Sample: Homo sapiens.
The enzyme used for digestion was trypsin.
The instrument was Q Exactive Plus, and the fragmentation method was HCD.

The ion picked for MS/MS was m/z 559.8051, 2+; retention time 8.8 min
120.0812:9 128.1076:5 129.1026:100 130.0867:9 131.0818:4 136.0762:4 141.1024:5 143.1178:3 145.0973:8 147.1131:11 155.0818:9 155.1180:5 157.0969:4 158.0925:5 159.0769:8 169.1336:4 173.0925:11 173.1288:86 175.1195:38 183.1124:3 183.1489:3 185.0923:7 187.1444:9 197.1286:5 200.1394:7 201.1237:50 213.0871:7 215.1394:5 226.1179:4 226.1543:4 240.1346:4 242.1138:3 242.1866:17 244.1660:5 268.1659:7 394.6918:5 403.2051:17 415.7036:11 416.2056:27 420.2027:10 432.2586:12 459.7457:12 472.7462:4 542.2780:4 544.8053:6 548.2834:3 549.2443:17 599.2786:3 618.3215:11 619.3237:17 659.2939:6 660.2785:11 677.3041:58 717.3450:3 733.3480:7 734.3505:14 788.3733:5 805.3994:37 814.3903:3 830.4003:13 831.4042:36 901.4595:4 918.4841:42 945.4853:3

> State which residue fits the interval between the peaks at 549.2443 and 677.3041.
Taking the difference yields 128.0598, in agreement with glutamine (Q), residue mass 128.0586.

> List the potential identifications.
TVLKQEMNR
Confidence: very strong, 99%

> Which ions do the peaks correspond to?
[(175.1195, "y(1)+"), (420.2027, "y(3)+"), (549.2443, "y(4)+"), (677.3041, "y(5)+"), (805.3994, "y(6)+"), (403.2051, "y(6)++"), (918.4841, "y(7)+"), (459.7457, "y(7)++"), (201.1237, "b(2)+"), (472.7462, "b(8)++"), (158.0925, "y(1)-NH3+"), (659.2939, "y(5)-H2O+"), (660.2785, "y(5)-NH3+"), (788.3733, "y(6)-NH3+"), (394.6918, "y(6)-NH3++"), (901.4595, "y(7)-NH3+"), (183.1124, "b(2)-H2O+"), (173.1288, "a(2)+"), (242.1866, "int LK")]